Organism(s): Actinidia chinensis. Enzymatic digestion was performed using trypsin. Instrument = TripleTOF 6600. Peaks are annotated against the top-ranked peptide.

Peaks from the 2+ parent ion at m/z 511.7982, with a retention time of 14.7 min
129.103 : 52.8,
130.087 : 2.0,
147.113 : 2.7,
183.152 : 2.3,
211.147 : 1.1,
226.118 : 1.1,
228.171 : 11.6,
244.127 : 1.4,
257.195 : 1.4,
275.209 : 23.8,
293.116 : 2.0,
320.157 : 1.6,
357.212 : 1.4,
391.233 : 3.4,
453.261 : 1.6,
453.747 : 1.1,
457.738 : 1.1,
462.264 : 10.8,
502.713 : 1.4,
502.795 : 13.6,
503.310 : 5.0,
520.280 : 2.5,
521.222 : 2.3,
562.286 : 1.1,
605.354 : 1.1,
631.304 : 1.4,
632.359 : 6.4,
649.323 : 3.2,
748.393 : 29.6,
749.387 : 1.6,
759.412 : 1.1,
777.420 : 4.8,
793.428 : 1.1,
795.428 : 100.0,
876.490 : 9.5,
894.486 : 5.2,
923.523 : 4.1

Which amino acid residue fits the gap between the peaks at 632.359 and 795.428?
The peaks are 163.069 apart, matching tyrosine (Y) with residue mass 163.063.

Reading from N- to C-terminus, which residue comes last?
Lysine, i.e. K.

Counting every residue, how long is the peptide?
Residue count: 8.

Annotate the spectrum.
y1 at 147.113, y2 at 275.209, y5 at 632.359, y6 at 795.428, y7 at 923.523, y7^2 at 462.264, b2 at 228.171, b3 at 391.233, b4 at 520.280, b6 at 748.393, b7 at 876.490, y1-18 at 129.103, y1-17 at 130.087, y6-18 at 777.420, y7-18^2 at 453.261, y7-17^2 at 453.747, b2-17 at 211.147, prec-18^2 at 502.795, internal YE at 293.116, internal LDK at 357.212, internal YELD at 521.222

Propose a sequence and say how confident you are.
VKYELDKK
Match confidence: near certain, 99%